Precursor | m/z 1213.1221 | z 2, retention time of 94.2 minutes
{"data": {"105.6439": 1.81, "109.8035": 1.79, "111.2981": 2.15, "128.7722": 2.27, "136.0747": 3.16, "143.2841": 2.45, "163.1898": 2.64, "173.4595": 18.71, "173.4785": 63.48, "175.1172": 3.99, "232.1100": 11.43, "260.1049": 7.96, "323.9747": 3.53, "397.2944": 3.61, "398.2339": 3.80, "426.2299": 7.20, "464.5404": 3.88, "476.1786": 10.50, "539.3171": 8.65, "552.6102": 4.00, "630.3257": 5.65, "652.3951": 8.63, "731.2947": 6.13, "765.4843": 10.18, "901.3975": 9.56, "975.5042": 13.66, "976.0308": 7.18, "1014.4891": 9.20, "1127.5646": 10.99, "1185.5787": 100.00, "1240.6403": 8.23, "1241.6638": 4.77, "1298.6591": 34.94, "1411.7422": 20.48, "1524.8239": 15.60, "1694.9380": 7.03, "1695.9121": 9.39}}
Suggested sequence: C[Carbamidomethyl]VTDPGTGLLLLPISEEAAQNAR (highly likely)
Calculated mass: 2424.2319 Da; Error: -0.9 ppm; Cleavages seen: 9 of 22; Measured neutral mass: 2424.230 Da
Peak annotations:
175.1172	y1
232.1100	a2
260.1049	b2
426.2299	internal PGTGL
476.1786	b4
539.3171	internal PGTGLL
630.3257	y6
731.2947	b7
901.3975	b9
1014.4891	b10
1127.5646	b11
1185.5787	y11
1240.6403	b12
1298.6591	y12
1411.7422	y13
1524.8239	y14
1694.9380	y16

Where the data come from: Sample: Labeo rohita. Recorded for this sample: material: intestine tissue; treatment: vehicle (PBS injection); time: 48 hours post infection. The digest was prepared with trypsin. Spectra were acquired by HCD fragmentation; the instrument was Orbitrap Fusion.